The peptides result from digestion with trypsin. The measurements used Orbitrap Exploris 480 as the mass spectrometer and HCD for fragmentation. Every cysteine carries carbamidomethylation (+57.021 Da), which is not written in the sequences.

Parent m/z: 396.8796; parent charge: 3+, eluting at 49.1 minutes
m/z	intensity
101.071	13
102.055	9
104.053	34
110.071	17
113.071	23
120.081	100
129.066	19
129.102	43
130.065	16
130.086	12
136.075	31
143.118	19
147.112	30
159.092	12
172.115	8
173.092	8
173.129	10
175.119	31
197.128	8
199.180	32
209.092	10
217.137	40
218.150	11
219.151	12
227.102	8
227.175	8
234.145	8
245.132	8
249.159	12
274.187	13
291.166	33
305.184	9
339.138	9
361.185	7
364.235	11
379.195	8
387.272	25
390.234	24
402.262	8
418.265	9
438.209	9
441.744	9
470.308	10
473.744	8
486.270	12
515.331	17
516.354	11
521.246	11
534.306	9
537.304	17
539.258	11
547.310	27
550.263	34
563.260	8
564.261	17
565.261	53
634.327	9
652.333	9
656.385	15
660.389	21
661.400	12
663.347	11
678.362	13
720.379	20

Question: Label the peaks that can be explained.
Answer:
- y1, 175.119
- y2, 274.187
- y3, 387.272
- y4, 534.306
- y5, 720.379
- y7++, 473.744
- y4-CH4SO, 470.308
- y5-CH4SO, 656.385
- y7-CH4SO++, 441.744
- b2-H2O++, 113.071
- imm(E), 102.055
- imm(M), 104.053
- imm(W), 159.092

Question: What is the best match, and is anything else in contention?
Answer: {"NKPEWM(+15.99)IVR": "99%"}
Apparently also in the isolation window: SNHVTLFVGSK (3+, m/z 396.88): y1 147.112, y2 234.145, y3 291.166, b3 339.138, y4 390.234, b4 438.209, y5 537.304, b5 539.258